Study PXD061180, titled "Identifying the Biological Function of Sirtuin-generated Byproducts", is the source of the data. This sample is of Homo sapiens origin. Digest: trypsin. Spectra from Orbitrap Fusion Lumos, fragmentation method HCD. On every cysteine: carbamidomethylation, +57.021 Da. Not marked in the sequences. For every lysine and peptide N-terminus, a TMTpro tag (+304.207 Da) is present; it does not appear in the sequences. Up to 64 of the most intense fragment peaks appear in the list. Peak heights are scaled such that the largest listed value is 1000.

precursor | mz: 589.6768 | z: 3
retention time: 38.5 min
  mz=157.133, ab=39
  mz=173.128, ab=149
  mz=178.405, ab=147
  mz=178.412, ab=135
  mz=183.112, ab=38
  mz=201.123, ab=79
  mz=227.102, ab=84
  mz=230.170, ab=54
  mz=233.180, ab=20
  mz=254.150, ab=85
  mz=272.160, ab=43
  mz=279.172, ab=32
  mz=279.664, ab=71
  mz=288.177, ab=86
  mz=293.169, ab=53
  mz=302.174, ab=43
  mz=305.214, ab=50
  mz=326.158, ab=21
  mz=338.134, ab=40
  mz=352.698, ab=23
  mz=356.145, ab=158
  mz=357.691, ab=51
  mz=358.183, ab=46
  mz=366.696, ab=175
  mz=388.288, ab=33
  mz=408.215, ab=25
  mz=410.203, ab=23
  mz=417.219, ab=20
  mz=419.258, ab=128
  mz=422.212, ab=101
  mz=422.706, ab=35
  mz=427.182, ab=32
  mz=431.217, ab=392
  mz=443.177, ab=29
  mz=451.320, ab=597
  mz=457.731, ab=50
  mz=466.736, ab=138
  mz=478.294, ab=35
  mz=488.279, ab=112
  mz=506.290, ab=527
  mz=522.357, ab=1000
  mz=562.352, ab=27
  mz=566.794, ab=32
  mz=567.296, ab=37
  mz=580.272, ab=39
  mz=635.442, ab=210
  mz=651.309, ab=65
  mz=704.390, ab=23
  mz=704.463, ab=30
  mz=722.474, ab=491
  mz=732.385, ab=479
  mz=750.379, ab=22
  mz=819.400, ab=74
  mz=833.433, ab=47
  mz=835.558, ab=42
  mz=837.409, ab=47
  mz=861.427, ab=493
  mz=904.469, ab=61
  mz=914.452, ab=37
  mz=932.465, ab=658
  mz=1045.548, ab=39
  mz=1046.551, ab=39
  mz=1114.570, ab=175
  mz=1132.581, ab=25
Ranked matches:
  NSPEEAISLAK, 0.99
Bonds covered: 9 of 10
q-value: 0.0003
Observed mass: 1766.009 Da
Termini: one end was not made by the enzyme
Order taken from the database: P3-E4
Identified fragments: 451.32 is y1 +K, 522.36 is y2 +A, 635.44 is y3 +L, 722.47 is y4 +S, 835.56 is y5 +I, 419.26 is b1 +N, 506.29 is b2 +S, 732.39 is b4 +PE, 861.43 is b5 +E, 932.47 is b6 +A, 1045.55 is b7 +I, 1132.58 is b8 +S, 704.46 is y4-H2O, 488.28 is b2-H2O, 914.45 is b6-H2O, 1114.57 is b8-H2O, 478.29 is a2, 704.39 is a4, 833.43 is a5, 904.47 is a6, 173.13 is internal IS-CO, 183.11 is internal IS-H2O, 201.12 is internal IS, 227.10 is internal PE, 254.15 is internal AIS-H2O, 272.16 is internal AIS, 338.13 is internal PEE-H2O, 356.15 is internal PEE, 427.18 is internal PEEA, 443.18 is internal SPEE, 305.21 is whole tag, 1046.55 is b7 13C